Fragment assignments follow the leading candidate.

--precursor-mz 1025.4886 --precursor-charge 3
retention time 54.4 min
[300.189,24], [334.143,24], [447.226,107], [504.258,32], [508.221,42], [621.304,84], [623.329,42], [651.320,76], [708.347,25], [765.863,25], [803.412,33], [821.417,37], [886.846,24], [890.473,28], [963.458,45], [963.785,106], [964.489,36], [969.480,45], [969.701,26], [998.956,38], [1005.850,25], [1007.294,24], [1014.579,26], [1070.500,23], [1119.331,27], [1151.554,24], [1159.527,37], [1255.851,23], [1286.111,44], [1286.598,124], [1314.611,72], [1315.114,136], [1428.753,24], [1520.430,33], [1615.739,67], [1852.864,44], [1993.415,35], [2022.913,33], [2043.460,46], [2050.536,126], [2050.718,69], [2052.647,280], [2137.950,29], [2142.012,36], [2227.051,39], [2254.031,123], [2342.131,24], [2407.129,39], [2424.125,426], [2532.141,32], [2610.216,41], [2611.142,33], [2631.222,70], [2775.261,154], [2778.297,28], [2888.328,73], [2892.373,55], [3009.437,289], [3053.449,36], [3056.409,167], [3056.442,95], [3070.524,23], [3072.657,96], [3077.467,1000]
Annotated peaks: 300.19 = b3; 447.23 = b4; 504.26 = b5; 651.32 = b6; 708.35 = b7; 803.41 = b8-H2O; 821.42 = b8; 1286.11 = y22 2+; 1314.61 = y23 2+; 1315.11 = y23 2+ isotope; 1615.74 = y13; 2254.03 = y19; 2407.13 = y21-NH3; 2424.13 = y21; 2610.22 = y23-H2O; 2611.14 = y23-NH3; 2775.26 = y24; 2888.33 = y25
Best candidate: SVLM[Oxidation]GFGLDSDAIHSPNEHYGLFNFYK
Estimated confidence: 0.90
Molecular formula: C141H200N34O42S
Theoretical neutral mass: 3073.4280 Da
Mass error: +5.2 ppm
Backbone bonds with an ion: 8 of 26
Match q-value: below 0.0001
Precursor neutral mass: 3073.444 Da
Order not fixed by the main ion series: S1-V2, D9-H14, S15-K27

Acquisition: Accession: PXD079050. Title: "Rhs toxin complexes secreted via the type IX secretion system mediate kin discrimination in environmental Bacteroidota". Sample from Chryseobacterium nematophagum. The sample: material: culture supernatant (secreted proteins); time: overnight culture; extract: TCA precipitation. The digestion used trypsin. Instrument: timsTOF HT.